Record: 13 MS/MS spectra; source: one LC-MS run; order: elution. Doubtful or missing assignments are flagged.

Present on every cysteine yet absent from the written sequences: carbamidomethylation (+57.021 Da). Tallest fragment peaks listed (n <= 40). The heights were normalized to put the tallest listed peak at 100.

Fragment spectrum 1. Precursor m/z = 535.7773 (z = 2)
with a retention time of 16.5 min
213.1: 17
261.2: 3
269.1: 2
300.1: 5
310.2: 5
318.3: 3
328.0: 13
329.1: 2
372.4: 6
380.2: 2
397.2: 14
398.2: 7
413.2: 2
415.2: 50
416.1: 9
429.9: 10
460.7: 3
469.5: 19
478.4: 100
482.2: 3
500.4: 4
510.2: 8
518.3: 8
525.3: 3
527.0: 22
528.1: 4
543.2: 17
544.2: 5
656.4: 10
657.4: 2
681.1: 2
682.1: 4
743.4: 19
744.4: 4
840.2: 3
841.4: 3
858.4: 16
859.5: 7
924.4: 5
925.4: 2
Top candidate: DPDSIKPGNK, probability 99%
Modifications: none
Calculated mass: 1069.5404 Da
Species: Bacillus subtilis
Order not shown by the fragments: none
Fragment assignments:
- y9++, 478.4
- y4, 415.2
- parent-H2O++, 527.0
- y9-H2O++, 469.5
- y7, 743.4
- b2, 213.1
- y5, 543.2
- y8, 858.4
- y4-H2O or b4-H2O, 397.2
- b3, 328.0
- y8++, 429.9
- y6, 656.4
- y4 iso1, 416.1
- b5-H2O, 510.2
- y8 iso1, 859.5
- b9, 924.4
- b3-H2O, 310.2
- y5 iso1, 544.2
- b5, 528.1
- y7 iso1, 744.4
- y2, 261.2
- y8-NH3, 841.4
- y5-H2O, 525.3
- y3, 318.3
- y6 iso1, 657.4
- b9 iso1, 925.4

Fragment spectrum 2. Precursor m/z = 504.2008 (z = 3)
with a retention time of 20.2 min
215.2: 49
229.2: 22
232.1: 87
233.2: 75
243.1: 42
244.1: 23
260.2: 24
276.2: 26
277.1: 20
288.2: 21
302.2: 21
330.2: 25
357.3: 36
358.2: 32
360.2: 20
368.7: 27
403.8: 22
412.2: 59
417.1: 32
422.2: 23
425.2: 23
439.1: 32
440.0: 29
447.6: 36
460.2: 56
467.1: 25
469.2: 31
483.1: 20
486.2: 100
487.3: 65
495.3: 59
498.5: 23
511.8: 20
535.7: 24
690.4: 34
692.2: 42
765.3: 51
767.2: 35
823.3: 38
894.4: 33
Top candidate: MDGHDIAHEM(+15.99)MAH, probability 70% / MDGHDIAHEMM(+15.99)AH, probability 15%
Species: Bacillus subtilis
Fragment assignments under the best match:
- y12++, 690.4
- b8++, 439.1
- a3, 276.2
- y9++, 535.7
- parent-H2O+++, 498.5

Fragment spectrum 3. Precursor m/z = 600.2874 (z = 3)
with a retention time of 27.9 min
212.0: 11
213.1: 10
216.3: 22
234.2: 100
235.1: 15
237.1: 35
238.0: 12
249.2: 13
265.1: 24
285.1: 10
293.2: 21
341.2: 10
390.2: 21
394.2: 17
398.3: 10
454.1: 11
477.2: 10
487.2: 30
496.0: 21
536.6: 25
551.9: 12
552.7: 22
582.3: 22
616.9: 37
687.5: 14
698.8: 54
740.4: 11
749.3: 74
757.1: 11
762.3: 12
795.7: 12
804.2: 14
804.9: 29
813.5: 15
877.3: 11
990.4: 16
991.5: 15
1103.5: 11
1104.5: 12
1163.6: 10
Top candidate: SSQTYEILDREQDSK, probability 99%
Modifications: none
Calculated mass: 1797.8381 Da
Species: Bacillus subtilis
Order not shown by the fragments: S1-Q3, R10-E11, Q12-D13, S14-K15
Fragment assignments:
- y2, 234.2
- y12++, 749.3
- y11++, 698.8
- y10++, 616.9
- y9++, 552.7
- y8++, 496.0
- y8, 990.4
- y6, 762.3
- y7, 877.3
- y9, 1103.5
- y4, 477.2
- b3-H2O, 285.1

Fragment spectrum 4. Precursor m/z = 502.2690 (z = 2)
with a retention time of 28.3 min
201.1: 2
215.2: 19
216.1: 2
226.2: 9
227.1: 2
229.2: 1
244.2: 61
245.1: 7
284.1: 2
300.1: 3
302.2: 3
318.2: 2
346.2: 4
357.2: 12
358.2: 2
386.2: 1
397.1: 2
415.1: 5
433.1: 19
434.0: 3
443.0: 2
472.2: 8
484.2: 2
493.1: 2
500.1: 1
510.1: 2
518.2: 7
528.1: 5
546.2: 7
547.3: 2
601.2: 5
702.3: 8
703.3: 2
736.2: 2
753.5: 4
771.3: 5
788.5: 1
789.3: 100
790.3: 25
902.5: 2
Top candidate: TISTEDLPK, probability 99%
Modifications: none
Calculated mass: 1002.5233 Da
Species: Bacillus subtilis
Order not shown by the fragments: T1-I2, P8-K9
Fragment assignments:
- y7, 789.3
- y2, 244.2
- y7 iso1, 790.3
- b2, 215.2
- y3, 357.2
- y2-H2O, 226.2
- y6, 702.3
- y4, 472.2
- y5, 601.2
- y7-H2O, 771.3
- b3, 302.2
- y3 iso1, 358.2
- parent-H2O++, 493.1
- y6 iso1, 703.3

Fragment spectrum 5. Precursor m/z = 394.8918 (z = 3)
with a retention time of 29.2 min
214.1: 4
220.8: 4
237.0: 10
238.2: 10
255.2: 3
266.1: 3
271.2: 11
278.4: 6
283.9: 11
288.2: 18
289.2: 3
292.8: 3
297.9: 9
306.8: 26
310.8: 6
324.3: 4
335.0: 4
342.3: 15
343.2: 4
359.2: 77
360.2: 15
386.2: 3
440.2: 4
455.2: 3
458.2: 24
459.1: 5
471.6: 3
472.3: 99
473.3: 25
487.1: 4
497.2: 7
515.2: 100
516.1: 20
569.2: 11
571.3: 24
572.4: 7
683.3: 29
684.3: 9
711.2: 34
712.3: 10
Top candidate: GREDGPVIAIR, probability 99%
Modifications: none
Calculated mass: 1181.6517 Da
Species: Bacillus subtilis
Order not shown by the fragments: G1-R2, E3-D4, I10-R11
Fragment assignments:
- b5, 515.2
- y4, 472.3
- y3, 359.2
- b7, 711.2
- b6++, 306.8
- y4 iso1, 473.3
- b4, 458.2
- y5, 571.3
- b5 iso1, 516.1
- y2, 288.2
- y3 iso1, 360.2
- y2-NH3, 271.2
- b7 iso1, 712.3
- y5 iso1, 572.4
- b5-H2O, 497.2
- b4 iso1, 459.1
- b4-H2O, 440.2
- b2, 214.1
- y4-NH3, 455.2

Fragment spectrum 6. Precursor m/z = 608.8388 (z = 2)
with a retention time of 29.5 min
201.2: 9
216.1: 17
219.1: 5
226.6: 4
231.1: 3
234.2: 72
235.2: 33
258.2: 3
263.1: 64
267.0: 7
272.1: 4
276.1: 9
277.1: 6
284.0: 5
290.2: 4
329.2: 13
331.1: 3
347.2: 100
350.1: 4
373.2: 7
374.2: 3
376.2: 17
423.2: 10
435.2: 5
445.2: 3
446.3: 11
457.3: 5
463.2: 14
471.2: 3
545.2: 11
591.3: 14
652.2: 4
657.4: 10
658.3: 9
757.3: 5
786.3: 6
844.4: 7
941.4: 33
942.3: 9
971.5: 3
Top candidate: FKPSVLGDTPR, probability 99%
Modifications: none
Calculated mass: 1215.6612 Da
Species: Bacillus subtilis
Order not shown by the fragments: F1-K2, P3-S4, G7-T9, P10-R11
Fragment assignments:
- y9, 941.4
- y5, 545.2
- b2, 276.1
- y9 iso1, 942.3
- y6, 658.3
- y7, 757.3
- y2, 272.1
- b2-H2O, 258.2

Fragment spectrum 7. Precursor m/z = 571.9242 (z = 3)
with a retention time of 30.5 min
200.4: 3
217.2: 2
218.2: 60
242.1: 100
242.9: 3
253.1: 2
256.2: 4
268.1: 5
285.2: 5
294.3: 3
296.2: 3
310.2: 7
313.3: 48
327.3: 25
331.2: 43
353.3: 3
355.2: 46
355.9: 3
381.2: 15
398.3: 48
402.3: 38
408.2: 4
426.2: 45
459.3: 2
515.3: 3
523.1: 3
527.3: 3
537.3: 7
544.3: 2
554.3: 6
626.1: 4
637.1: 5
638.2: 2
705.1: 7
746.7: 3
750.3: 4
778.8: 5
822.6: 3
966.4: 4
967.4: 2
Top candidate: ASM(+15.99)GTHFSELNDNFK, probability 90%
Modifications: oxidation on M3
Calculated mass: 1712.7464 Da
Species: Bacillus subtilis
Order not shown by the fragments: A1-F7, S8-E9, F14-K15
Fragment assignments:
- y5, 637.1
- y3, 408.2
- y6, 750.3
- y8, 966.4
- y2, 294.3
- y4, 523.1
- y5 iso1, 638.2
- y8 iso1, 967.4

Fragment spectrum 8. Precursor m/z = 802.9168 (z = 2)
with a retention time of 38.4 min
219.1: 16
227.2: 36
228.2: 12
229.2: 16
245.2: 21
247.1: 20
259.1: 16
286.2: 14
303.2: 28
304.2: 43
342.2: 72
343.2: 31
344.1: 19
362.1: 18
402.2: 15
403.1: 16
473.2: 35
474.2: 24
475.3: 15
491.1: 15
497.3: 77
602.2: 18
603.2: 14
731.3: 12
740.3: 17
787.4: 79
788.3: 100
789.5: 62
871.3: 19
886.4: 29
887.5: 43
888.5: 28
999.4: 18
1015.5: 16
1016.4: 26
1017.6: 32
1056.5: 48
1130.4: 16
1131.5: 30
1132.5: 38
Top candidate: SGSGETIQVNLSSAVR, probability 60%
Fragment assignments:
- a6, 491.1
- y14++, 731.3

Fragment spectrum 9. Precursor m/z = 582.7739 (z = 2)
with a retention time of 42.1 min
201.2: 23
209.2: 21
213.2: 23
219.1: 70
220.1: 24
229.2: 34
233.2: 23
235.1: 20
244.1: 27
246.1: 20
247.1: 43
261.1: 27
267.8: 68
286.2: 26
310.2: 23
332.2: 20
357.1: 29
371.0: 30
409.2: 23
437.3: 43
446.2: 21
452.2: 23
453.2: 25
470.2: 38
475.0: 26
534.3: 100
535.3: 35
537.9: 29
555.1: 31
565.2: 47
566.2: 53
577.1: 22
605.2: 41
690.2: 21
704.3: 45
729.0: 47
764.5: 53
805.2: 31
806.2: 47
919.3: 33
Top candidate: DMLDIMNQGK, probability 99%
Modifications: none
Calculated mass: 1163.5315 Da
Species: Bacillus subtilis
Order not shown by the fragments: D1-M2, N7-K10
Fragment assignments:
- a2, 219.1
- b2, 247.1
- y7, 805.2
- b4, 475.0
- y5, 577.1
- y6, 690.2
- y4, 446.2
- y3 or a3, 332.2

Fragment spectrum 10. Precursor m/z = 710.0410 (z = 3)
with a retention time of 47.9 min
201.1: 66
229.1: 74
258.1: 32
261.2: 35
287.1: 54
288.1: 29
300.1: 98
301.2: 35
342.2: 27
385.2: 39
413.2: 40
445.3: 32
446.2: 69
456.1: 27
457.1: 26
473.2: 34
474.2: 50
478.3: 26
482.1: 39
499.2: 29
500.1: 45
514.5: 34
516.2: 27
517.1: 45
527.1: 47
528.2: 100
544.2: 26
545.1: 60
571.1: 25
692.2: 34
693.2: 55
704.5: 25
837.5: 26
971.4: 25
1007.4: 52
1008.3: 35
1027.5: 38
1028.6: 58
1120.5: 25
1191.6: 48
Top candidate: IGNGLDDGVFLGPVIREDNK, probability 90%
Modifications: none
Calculated mass: 2127.0960 Da
Species: Bacillus subtilis
Order not shown by the fragments: I1-G4, G8-L11, G12-D18, N19-K20
Fragment assignments:
- y13+++, 482.1
- y9, 1027.5
- y2, 261.2
- y9++ or y14-H2O+++, 514.5
- b4, 342.2
- y15++, 837.5
- y10++ or b12-H2O++, 571.1
- parent-H2O+++, 704.5
- b10-NH3 or y18-NH3++, 971.4

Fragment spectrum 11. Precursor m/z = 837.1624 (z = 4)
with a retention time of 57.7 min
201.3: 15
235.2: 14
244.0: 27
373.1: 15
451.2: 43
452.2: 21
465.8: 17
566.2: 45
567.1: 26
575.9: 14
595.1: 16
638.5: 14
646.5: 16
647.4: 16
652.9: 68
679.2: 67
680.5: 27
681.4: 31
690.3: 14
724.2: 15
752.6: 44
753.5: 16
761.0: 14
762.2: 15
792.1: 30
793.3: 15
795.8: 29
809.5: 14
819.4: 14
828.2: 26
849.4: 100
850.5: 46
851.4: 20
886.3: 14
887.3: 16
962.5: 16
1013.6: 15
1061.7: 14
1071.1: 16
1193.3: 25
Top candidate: WGEKPSFAYEPKPHWDIADELGILDFER, probability 99%
Modifications: none
Calculated mass: 3344.6142 Da
Species: Bacillus subtilis
Order not shown by the fragments: W1-G2, K4-Y9, E10-H14, W15-D16, I17-D19, G22-I23, F26-R28
Fragment assignments:
- y7, 849.4
- b16+++, 652.9
- y5, 679.2
- y7 iso1, 850.5
- y4, 566.2
- b19+++, 752.6
- y3, 451.2
- b2, 244.0
- b14++, 828.2
- y8, 962.5
- b3, 373.1
- b8-NH3, 886.3
- y19+++, 761.0

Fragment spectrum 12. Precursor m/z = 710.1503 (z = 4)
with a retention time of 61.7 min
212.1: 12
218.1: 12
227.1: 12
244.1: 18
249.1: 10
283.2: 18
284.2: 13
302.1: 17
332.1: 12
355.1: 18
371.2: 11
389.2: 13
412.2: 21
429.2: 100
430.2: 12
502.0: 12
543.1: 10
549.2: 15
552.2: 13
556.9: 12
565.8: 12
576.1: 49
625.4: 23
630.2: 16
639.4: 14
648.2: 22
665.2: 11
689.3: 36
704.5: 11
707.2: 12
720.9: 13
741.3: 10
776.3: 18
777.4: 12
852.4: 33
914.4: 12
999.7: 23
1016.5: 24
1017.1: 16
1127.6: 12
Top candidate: IGYVIQQIGLFPHMTIQQNISLVPK, probability 60%
Fragment assignments:
- y2, 244.1
- y6-NH3, 639.4
- y2-NH3, 227.1

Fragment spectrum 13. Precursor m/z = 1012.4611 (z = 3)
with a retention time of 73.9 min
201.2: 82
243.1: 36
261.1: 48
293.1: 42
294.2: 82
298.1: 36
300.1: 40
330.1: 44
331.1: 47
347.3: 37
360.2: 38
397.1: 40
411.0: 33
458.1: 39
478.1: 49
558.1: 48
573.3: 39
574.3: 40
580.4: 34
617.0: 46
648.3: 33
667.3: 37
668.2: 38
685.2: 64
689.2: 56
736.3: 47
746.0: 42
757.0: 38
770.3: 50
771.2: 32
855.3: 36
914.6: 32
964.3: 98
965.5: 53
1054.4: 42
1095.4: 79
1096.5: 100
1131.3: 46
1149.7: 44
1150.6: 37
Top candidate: GQGAGDQAGEDYYEAEVSLMDLEEALFK, probability 90%
Modifications: none
Calculated mass: 3034.3390 Da
Species: Bacillus subtilis
Order not shown by the fragments: G1-G3, A4-A8, G9-A15, E16-S18, D21-L22, A25-L26, F27-K28
Fragment assignments:
- y8, 964.3
- y2, 294.2
- y9, 1095.4
- b8, 685.2
- y8 iso1, 965.5
- y4, 478.1
- y6, 736.3
- b15++, 757.0
- b3, 243.1
- b18++, 914.6

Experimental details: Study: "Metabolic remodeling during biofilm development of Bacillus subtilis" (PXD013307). Sample source (organism): Bacillus subtilis subsp. subtilis NCIB 3610 = ATCC 6051 = DSM 10. Experimental condition: strain: NCIB 3610; material: pellicle biofilm cells; time: 32 h. Peptides were produced with trypsin as the protease. Fragmentation method: HCD. Fragment masses are of low resolution, good to about 0.5 m/z.